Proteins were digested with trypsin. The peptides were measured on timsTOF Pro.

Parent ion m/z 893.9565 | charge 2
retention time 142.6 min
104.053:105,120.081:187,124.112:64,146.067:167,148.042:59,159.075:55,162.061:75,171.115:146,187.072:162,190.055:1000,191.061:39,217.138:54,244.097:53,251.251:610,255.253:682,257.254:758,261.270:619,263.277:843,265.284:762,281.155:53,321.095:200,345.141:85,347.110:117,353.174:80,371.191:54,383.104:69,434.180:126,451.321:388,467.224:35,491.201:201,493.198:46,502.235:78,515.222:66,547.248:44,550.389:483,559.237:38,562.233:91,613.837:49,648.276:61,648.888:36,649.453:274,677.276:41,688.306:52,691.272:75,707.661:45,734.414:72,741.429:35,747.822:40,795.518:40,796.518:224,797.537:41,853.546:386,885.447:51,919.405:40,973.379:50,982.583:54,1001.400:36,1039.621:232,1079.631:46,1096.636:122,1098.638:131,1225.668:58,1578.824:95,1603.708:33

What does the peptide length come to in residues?
14 residues long.

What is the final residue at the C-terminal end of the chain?
It is lysine (K).

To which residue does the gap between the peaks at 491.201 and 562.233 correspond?
A gap of 71.032 fits alanine (A), residue mass 71.037.

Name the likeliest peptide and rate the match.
{"[+42.0106]-M[+15.9949]MLGAEGGEGFVVK[+304.2071]": "95%", "[+42.0106]-MM[+15.9949]LGAEGGEGFVVK[+304.2071]": "5%"}
The doubt is over which residue is modified.

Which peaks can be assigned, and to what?
Imm-M = 104.053; Imm-F = 120.081; a1 = 162.061; b1 = 190.055; b2 = 321.095; int. LGAE = 371.191; b3 = 434.180; y1 = 451.321; b4 = 491.201; y2 = 550.389; b5 = 562.233; y3 = 649.453; b6 = 691.272; y4 = 796.518; y5 = 853.546; parent-NH3^2 = 885.447; b10-H2O = 973.379; y6 = 982.583; y7 = 1039.621; y8 = 1096.636; y9 = 1225.668

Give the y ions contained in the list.
y1, y2, y3, y4, y5, y6, y7, y8 and y9.

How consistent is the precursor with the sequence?
By calculation the m/z is 893.9556, which means an error of +1.0 ppm.